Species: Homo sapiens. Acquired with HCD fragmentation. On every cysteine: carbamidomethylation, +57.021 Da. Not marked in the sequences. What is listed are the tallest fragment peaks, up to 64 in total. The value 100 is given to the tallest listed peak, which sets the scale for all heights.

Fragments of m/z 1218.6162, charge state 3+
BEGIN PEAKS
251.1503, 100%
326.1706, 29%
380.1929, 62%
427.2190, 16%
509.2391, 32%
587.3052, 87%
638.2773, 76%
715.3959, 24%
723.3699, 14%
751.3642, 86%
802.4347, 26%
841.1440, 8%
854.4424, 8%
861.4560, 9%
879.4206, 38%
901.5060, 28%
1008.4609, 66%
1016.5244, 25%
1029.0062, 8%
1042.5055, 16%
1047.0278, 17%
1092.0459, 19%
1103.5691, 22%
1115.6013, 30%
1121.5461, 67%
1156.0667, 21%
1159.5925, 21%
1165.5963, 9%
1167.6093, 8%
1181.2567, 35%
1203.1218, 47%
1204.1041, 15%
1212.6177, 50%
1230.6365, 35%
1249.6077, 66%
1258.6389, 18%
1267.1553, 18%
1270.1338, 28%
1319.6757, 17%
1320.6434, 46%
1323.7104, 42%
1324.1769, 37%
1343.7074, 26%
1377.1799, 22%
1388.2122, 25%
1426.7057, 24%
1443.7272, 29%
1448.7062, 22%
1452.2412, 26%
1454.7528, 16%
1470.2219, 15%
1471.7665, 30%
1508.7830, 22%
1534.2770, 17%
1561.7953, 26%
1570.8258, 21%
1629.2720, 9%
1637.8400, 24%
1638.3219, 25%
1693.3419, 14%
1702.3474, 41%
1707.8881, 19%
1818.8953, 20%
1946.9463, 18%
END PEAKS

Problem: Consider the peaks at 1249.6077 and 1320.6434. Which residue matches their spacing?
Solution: A residue mass of 71.0371, that of alanine (A), matches the observed gap of 71.0357.

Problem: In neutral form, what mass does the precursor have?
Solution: Using (m/z − 1.00728) × 3, the mass is 3652.827 Da.

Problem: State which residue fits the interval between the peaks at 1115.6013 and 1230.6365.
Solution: For a gap of 115.0352, the match is aspartate (D), with residue mass 115.0269.

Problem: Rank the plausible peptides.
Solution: LHEEEIQELQAQIQEQHVQIDVDVSKPDLTAA
Confidence: 0.99
Close rivals: n/a

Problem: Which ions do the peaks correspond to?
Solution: [(251.1503, "b2"), (326.1706, "int PDL"), (380.1929, "b3"), (427.2190, "int PDLT"), (509.2391, "b4"), (587.3052, "y6"), (638.2773, "b5"), (715.3959, "y7"), (723.3699, "a6"), (751.3642, "b6"), (802.4347, "y8"), (854.4424, "y16²⁺"), (879.4206, "b7"), (901.5060, "y9"), (1008.4609, "b8"), (1016.5244, "y10"), (1042.5055, "b17²⁺"), (1047.0278, "y19²⁺"), (1092.0459, "b18²⁺"), (1103.5691, "y20²⁺"), (1115.6013, "y11"), (1121.5461, "b9"), (1156.0667, "b19²⁺"), (1167.6093, "y21²⁺"), (1203.1218, "y22²⁺"), (1204.1041, "b20-NH3²⁺"), (1212.6177, "b20²⁺"), (1230.6365, "y12"), (1249.6077, "b10"), (1258.6389, "y23-NH3²⁺"), (1267.1553, "y23²⁺"), (1270.1338, "b21²⁺"), (1319.6757, "b22²⁺"), (1320.6434, "b11"), (1323.7104, "y24²⁺"), (1343.7074, "y13"), (1377.1799, "b23²⁺"), (1388.2122, "y25²⁺"), (1426.7057, "b24²⁺"), (1443.7272, "y26-NH3²⁺"), (1448.7062, "b12"), (1452.2412, "y26²⁺"), (1454.7528, "y14-NH3"), (1470.2219, "b25²⁺"), (1471.7665, "y14"), (1508.7830, "y27²⁺"), (1534.2770, "b26²⁺"), (1561.7953, "b13"), (1570.8258, "y15"), (1637.8400, "y29²⁺"), (1693.3419, "y30-H2O²⁺"), (1702.3474, "y30²⁺"), (1707.8881, "y16"), (1818.8953, "b15"), (1946.9463, "b16")]

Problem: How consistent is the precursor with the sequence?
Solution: Calculated m/z: 1218.6146; error: +1.3 ppm.

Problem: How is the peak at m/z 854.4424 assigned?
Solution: The signal at m/z 854.4424 is annotated y16²⁺: the last 16 residues (HVQIDVDVSKPDLTAA), charge 2+.

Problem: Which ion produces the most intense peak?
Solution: The ion observed at m/z 251.1503 is b2. It represents the first 2 residues (LH), charge 1+.